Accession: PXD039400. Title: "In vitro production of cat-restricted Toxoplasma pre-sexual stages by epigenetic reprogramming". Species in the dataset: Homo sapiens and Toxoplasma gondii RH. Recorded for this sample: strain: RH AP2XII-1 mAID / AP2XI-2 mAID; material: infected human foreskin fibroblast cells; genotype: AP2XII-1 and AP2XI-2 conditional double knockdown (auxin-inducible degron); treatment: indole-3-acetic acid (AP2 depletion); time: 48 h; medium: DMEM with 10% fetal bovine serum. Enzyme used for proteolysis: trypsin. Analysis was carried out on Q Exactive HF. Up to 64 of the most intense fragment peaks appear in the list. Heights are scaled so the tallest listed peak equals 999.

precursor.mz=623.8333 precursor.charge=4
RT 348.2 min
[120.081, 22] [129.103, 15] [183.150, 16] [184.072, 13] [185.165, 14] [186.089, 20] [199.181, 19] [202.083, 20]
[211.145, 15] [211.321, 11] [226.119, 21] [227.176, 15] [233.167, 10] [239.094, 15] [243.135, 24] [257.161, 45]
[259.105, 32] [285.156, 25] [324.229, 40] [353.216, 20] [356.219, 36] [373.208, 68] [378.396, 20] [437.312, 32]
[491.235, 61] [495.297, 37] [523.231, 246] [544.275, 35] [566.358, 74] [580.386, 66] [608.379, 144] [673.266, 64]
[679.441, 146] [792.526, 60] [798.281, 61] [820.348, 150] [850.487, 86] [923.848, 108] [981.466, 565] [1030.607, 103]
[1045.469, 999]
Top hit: AGGVPLLIELINSGLPQM[+15.9949]EGNPEK (90%)
Modifications: oxidation on M18 | Elemental formula: C109H182N28O36S | Error: +2.0 ppm | Explained intensity: 88% | Backbone bonds with an ion: 9 of 23
Identified fragments:
129.10	y1-H2O
183.15	PL-CO internal
184.07	NS-H2O internal
186.09	b3
199.18	LL-CO internal
202.08	NS internal
211.15	PL internal
226.12	PQ internal
227.18	LL internal
243.14	IE internal
257.16	a4
259.11	NSG internal
285.16	b4
324.23	PLL internal
356.22	LIE internal
373.21	y3
437.31	PLLI internal
491.24	y9-CH4SO(2+)
495.30	b6
523.23	y9(2+)
544.28	y5
566.36	PLLIE internal
580.39	a7
608.38	b7
673.27	PQM[+15.9949]EGN internal
679.44	PLLIEL internal
820.35	y7
850.49	b9
981.47	y9-CH4SO
1045.47	y9